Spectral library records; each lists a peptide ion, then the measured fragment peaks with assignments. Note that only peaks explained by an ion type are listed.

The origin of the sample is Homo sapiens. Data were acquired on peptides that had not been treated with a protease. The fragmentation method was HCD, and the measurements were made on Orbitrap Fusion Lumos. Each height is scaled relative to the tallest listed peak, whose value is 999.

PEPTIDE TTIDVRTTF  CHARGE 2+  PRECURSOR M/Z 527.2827
120.081: 48 [immonium F]
166.086: 76 [y1]
175.108: 374 [a2]
185.092: 105 [b2-18]
187.144: 103 [int TI-28]
197.129: 11 [int TI-18]
201.124: 20 [int ID-28]
203.103: 332 [b2]
215.139: 34 [int TI]
229.118: 43 [int ID]
267.134: 19 [y2]
298.176: 77 [b3-18]
330.166: 12 [int TID]
413.202: 11 [b4-18]
426.235: 35 [y7(2+)]
431.214: 22 [b4]
458.273: 12 [int VRTT]
518.280: 18 [precursor-18(2+)]
524.283: 114 [y4]
605.341: 11 [y5-18]
623.351: 701 [y5]
668.374: 11 [b6-18]
686.384: 57 [b6]
720.368: 17 [y6-18]
721.356: 10 [y6-17]
738.378: 999 [y6]
787.431: 25 [b7]
833.452: 15 [y7-18]
851.463: 931 [y7]
888.481: 31 [b8]
934.503: 16 [y8-18]
952.510: 97 [y8]
Assignment confidence: firm